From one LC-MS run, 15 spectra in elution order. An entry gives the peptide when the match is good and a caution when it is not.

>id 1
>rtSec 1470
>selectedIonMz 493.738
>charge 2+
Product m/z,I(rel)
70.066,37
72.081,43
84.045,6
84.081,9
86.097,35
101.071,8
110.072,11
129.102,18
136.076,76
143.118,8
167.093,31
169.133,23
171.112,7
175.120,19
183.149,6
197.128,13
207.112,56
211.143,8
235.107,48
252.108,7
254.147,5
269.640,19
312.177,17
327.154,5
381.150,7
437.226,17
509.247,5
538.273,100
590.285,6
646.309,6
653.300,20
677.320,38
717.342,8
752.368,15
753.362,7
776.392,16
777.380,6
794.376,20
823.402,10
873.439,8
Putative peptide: YAVDPEHR [very strong]
Modifications: none | Matched intensity: 62% | Source protein: Thiamine ABC transporter periplasmic protein (RAM_41315, A0A9R0P5P1)
Fragment ions: y1 +R at 175.120 | y2 +H at 312.177 | y4 +PE at 538.273 | y4++ at 269.640 | y5 +D at 653.300 | y5++ at 327.154 | y6 +V at 752.368 | y7 +A at 823.402 | b2 +YA at 235.107 | a2 at 207.112 | internal-AV-CO at 143.118 | internal-AV at 171.112 | imm P at 70.066 | imm V at 72.081 | imm E-H2O at 84.045 | imm H at 110.072 | imm Y at 136.076
Apparently also in the isolation window: IPVSSAEQR [z=2] - b2 at 211.143 | y5 at 590.285 | y6 at 677.320 | y7 at 776.392 | y8 at 873.439

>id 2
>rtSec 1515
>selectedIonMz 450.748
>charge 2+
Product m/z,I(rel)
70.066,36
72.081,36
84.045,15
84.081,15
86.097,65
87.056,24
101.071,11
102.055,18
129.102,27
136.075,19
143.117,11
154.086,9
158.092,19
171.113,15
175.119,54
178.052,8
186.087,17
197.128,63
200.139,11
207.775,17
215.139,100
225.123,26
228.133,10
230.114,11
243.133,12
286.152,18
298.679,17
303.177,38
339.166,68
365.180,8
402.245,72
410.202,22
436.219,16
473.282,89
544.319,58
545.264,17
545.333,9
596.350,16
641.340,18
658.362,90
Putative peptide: ELNAAVQR [very strong]
Modifications: none | Matched intensity: 76% | Source protein: GGDEF domain-containing protein (RAM_42285, A0A9R0P604)
Fragment ions: y1 +R at 175.119 | y2 +Q at 303.177 | y3 +V at 402.245 | y4 +A at 473.282 | y5 +A at 544.319 | y6 +N at 658.362 | b2 +EL at 243.133 | y1-NH3 at 158.092 | y2-NH3 at 286.152 | y6-NH3 at 641.340 | b2-H2O at 225.123 | b3-H2O at 339.166 | b4-H2O at 410.202 | a1 at 102.055 | a2 at 215.139 | internal-AV-CO at 143.117 | internal-AV at 171.113 | internal-NA at 186.087 | internal-LN-CO at 200.139 | internal-LN at 228.133 | imm V at 72.081 | imm E-H2O at 84.045 | imm L/I at 86.097 | imm N at 87.056 | imm Q at 101.071

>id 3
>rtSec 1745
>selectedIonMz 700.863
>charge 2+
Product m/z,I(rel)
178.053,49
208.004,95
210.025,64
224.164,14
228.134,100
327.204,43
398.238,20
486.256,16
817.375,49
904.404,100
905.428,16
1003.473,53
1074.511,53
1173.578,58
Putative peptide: VQVAVSGPNETGSR [strong]
Modifications: none | Matched intensity: 65% | Source protein: 6-deoxyerythronolide-B synthase (RAM_03160, A0A9R0NR59)
Fragment ions: y8 at 817.375 | y9 +S at 904.404 | y10 +V at 1003.473 | y11 +A at 1074.511 | y12 +V at 1173.578 | b2 +VQ at 228.134 | b3 +V at 327.204 | b4 +A at 398.238

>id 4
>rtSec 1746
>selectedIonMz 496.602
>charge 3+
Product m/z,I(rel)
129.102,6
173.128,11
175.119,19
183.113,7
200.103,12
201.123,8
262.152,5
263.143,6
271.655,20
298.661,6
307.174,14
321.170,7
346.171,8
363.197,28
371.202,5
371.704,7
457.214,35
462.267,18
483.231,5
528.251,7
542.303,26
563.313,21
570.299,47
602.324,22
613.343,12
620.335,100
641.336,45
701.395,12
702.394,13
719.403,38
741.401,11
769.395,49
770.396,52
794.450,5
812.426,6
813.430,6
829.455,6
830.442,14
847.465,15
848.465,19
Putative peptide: GRENIAQVGTVTSR [very strong]
Modifications: none | Matched intensity: 77% | Source protein: Chaperonin GroEL (groEL, A0A9R0U687)
Fragment ions: y1 +R at 175.119 | y2 +S at 262.152 | y3 +T at 363.197 | y4 +V at 462.267 | y5 +T at 563.313 | y6 +G at 620.335 | y7 +V at 719.403 | y8 +Q at 847.465 | b4 at 457.214 | b5 +I at 570.299 | b6 +A at 641.336 | b6++ at 321.170 | b7 +Q at 769.395 | y3-NH3 at 346.171 | y6-H2O at 602.324 | y7-H2O at 701.395 | y8-H2O at 829.455 | y8-NH3 at 830.442 | a5 at 542.303 | a6 at 613.343 | a7 at 741.401 | internal-TV-CO at 173.128 | internal-TV-H2O at 183.113 | internal-AQ at 200.103 | internal-TV at 201.123

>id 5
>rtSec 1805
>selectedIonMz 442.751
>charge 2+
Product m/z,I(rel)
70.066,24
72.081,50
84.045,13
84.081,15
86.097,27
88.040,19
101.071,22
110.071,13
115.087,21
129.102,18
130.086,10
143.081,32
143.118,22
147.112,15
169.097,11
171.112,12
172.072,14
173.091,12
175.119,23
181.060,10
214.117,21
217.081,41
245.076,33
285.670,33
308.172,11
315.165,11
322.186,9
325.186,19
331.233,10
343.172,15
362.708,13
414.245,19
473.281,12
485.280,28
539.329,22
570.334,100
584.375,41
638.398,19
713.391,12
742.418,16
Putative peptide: AAATPGGIAR [very strong]
Modifications: none | Matched intensity: 40% | Source protein: Monooxygenase (RAM_07135, A0A9R0NSQ1)
Fragment ions: y1 +R at 175.119 | y5 at 473.281 | y6 +P at 570.334 | y6++ at 285.670 | y8 +AT at 742.418 | b2 +AA at 143.081 | b3 +A at 214.117 | b4 +T at 315.165 | y8-H2O++ at 362.708 | a2 at 115.087 | internal-PGGI at 325.186 | imm P at 70.066 | imm L/I at 86.097

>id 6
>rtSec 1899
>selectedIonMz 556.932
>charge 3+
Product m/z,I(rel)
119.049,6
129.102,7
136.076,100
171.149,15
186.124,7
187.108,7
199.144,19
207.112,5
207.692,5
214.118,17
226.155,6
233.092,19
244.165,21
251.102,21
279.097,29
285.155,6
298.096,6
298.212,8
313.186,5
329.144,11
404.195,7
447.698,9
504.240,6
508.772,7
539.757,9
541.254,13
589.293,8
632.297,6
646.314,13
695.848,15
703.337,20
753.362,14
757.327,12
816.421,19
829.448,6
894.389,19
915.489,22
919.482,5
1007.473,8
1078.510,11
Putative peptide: YDVNVALHTDHC[+57.0215]PK [very strong]
Modifications: carbamidomethylation on C12 | Matched intensity: 69% | Source protein: Fructose-bisphosphate aldolase (RAM_46720, A0A9R0P7S0)
Fragment ions: y2 +PK at 244.165 | y3 +C[+57.0215] at 404.195 | y4 +H at 541.254 | y6 +TD at 757.327 | y7 +H at 894.389 | y7++ at 447.698 | y8 +L at 1007.473 | y8++ at 504.240 | y9 +A at 1078.510 | y9++ at 539.757 | y10++ +V at 589.293 | y11++ +N at 646.314 | y12++ +V at 695.848 | y13++ +D at 753.362 | b2 +YD at 279.097 | y1-H2O at 129.102 | y2-H2O at 226.155 | a2 at 251.102 | internal-VN-CO at 186.124 | internal-VN at 214.118 | internal-NVA at 285.155 | internal-HC[+57.0215] at 298.096 | internal-VNV at 313.186 | internal-DVN at 329.144 | imm Y at 136.076

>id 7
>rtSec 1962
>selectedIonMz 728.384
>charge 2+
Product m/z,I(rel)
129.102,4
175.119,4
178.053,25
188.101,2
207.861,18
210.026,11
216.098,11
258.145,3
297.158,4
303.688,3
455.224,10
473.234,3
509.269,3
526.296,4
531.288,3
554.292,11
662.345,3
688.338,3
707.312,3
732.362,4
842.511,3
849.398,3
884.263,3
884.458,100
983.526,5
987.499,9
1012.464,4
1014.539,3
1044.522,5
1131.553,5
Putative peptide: SGINTVPVGQAEAGR [strong]
Modifications: none | Matched intensity: 56% | Source protein: Amino acid ABC transporter permease (RAM_12010, A0A9R0NUG6)
Fragment ions: y1 +R at 175.119 | y7 at 688.338 | y9 +PV at 884.458 | y10 +V at 983.526 | b3 +SGI at 258.145 | b5 +NT at 473.234 | b5-H2O at 455.224 | b6-H2O at 554.292 | internal-NT-CO at 188.101 | internal-NT at 216.098

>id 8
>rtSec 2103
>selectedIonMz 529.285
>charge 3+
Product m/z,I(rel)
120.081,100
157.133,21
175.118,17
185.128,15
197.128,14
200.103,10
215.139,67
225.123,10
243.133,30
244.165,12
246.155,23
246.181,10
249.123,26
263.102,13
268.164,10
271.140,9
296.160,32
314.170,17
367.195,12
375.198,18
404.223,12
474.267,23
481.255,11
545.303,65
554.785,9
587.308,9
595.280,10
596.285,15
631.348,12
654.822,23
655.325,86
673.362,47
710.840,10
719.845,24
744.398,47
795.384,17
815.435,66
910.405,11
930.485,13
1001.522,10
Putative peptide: LAEVTAAGGTVKDEPK [strong]
Modifications: none | Matched intensity: 13% | Source protein: Glyoxalase/bleomycin resistance protein/dioxygenase (RAM_24755, A0A9R0NZF1)
Fragment ions: y2 +PK at 244.165 | y9 at 930.485 | y10 +A at 1001.522 | y12++ +TA at 587.308 | b2 +LA at 185.128 | b3 +E at 314.170 | b3-H2O at 296.160 | a2 at 157.133
Apparently also in the isolation window: ELAAQAVEAR [z=2] - y1 at 175.118 | b2 at 243.133 | y2 at 246.155 | y3 at 375.198 | y4 at 474.267 | y5 at 545.303 | y6 at 673.362 | y7 at 744.398 | y8 at 815.435

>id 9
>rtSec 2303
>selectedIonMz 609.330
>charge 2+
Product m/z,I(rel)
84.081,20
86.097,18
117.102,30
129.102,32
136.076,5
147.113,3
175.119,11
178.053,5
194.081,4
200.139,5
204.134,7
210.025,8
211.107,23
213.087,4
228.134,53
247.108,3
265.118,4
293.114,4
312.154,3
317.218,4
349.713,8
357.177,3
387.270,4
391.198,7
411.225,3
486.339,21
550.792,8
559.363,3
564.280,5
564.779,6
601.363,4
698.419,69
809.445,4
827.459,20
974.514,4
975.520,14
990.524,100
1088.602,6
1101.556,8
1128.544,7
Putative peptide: VQYEPDVVIR [very strong]
Modifications: none | Matched intensity: 70% | Source protein: Dihydroxyacetone kinase, DhaK subunit (RAM_39805, A0A9R0P4X7)
Fragment ions: y1 +R at 175.119 | y3 +VI at 387.270 | y4 +V at 486.339 | y5 +D at 601.363 | y6 +P at 698.419 | y6++ at 349.713 | y7 +E at 827.459 | y8 +Y at 990.524 | b2 +VQ at 228.134 | b3 +Y at 391.198 | y7-H2O at 809.445 | y9-NH3 at 1101.556 | y9-H2O++ at 550.792 | b2-NH3 at 211.107 | a2 at 200.139 | internal-PD at 213.087 | internal-YE-CO at 265.118 | internal-YE at 293.114 | internal-PDV at 312.154 | internal-PDVV at 411.225 | imm L/I at 86.097 | imm Y at 136.076

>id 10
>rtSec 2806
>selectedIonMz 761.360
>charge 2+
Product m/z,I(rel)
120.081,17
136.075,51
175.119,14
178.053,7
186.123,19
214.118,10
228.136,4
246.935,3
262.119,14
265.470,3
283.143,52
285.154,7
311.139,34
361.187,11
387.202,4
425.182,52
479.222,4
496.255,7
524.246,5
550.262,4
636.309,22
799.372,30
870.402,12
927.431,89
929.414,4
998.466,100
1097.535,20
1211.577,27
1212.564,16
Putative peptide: YFNVAGAYGAFGER [very strong]
Modifications: none | Matched intensity: 93% | Source protein: UDP-glucose 4-epimerase (RAM_12280, A0A9R0U7S7)
Fragment ions: y1 +R at 175.119 | y6 at 636.309 | y7 +Y at 799.372 | y8 +A at 870.402 | y9 +G at 927.431 | y10 +A at 998.466 | y11 +V at 1097.535 | y12 +N at 1211.577 | b2 +YF at 311.139 | b3 +N at 425.182 | b4 +V at 524.246 | a2 at 283.143 | a4 at 496.255 | internal-NV-CO at 186.123 | internal-NV at 214.118 | internal-VAG at 228.136 | internal-FN at 262.119 | internal-NVA at 285.154 | internal-FNV at 361.187 | imm F at 120.081 | imm Y at 136.075

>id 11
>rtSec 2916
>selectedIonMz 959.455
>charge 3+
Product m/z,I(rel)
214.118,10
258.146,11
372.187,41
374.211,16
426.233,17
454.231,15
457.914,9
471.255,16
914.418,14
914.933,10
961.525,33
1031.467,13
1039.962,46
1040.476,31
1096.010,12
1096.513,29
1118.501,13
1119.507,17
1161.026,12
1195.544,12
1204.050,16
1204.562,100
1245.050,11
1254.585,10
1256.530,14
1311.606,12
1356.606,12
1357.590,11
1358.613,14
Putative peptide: SGLNVSEISYGNWLTHGSQVEEDQAR [weak]
Fragment ions: y3 +QAR at 374.211 | y10 at 1118.501 | y12 +TH at 1356.606 | b3 +SGL at 258.146 | b4 +N at 372.187 | b5 +V at 471.255 | b5-NH3 at 454.231 | y10 isotope at 1119.507

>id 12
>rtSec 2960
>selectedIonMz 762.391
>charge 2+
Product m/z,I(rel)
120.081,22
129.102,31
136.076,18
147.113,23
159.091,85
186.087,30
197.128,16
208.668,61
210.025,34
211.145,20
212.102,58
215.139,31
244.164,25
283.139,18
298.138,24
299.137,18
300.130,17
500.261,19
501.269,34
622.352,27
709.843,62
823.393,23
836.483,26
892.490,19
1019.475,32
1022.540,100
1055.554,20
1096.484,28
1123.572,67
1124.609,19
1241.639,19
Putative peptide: NPAWYHNLVANPK [very strong]
Modifications: none | Matched intensity: 31% | Source protein: Nitroreductase family deazaflavin-dependent oxidoreductase (RAM_42925, A0A9R0P642)
Fragment ions: y1 +K at 147.113 | y2 +P at 244.164 | y8 at 892.490 | y9 +Y at 1055.554 | y10 +W at 1241.639 | b2 +NP at 212.102 | b3 +A at 283.139 | y1-H2O at 129.102 | imm Y at 136.076 | imm W at 159.091

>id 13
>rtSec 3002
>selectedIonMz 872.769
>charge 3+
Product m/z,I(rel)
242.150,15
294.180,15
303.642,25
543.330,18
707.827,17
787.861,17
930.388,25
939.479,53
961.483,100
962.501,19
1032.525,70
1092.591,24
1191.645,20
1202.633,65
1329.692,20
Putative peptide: SGDRDQAAELTAQAGLAGSTLADELR [weak]
Fragment ions: y9 at 961.483 | y10 +A at 1032.525 | y12 +GL at 1202.633 | b9 at 930.388 | b14++ at 707.827 | internal-AGL at 242.150

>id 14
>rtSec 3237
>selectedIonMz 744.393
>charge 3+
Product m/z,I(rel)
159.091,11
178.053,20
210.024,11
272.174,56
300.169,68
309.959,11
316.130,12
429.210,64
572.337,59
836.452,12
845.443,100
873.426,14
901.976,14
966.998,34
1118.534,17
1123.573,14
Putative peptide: LWELPAGLIDHLGEDPVGTAK [strong]
Modifications: none | Matched intensity: 80% | Source protein: ADP-ribose pyrophosphatase (RAM_30835, A0A9R0P1N6)
Fragment ions: y6 at 572.337 | y9 +GED at 873.426 | y11 +HL at 1123.573 | y17++ at 845.443 | y18++ +L at 901.976 | b2 +LW at 300.169 | b3 +E at 429.210 | a2 at 272.174 | internal-WE at 316.130 | imm W at 159.091

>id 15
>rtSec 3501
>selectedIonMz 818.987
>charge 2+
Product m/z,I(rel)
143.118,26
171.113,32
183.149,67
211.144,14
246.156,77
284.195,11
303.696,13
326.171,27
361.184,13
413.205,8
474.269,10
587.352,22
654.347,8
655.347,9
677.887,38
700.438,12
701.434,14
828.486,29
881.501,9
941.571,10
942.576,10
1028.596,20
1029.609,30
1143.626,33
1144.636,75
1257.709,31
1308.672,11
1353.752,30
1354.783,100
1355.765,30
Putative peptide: GILPIDSLQLLIDAR [very strong]
Modifications: none | Matched intensity: 45% | Source protein: Ribonucleoside-diphosphate reductase (RAM_14635, A0A9R0U8C9)
Fragment ions: y2 +AR at 246.156 | y3 +D at 361.184 | y4 +I at 474.269 | y5 +L at 587.352 | y6 +L at 700.438 | y7 +Q at 828.486 | y8 +L at 941.571 | y9 +S at 1028.596 | y10 +D at 1143.626 | y12 +PI at 1353.752 | b2 +GI at 171.113 | b3 +L at 284.195 | a2 at 143.118 | internal-PID at 326.171 | internal-PIDSLQ at 654.347 | y8 isotope at 942.576

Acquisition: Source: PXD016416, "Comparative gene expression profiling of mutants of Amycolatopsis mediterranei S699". Material from Amycolatopsis mediterranei S699 was analysed. Conditions of this sample: material: cells. Peptides were generated by digestion with trypsin. Acquisition instrument: Q Exactive.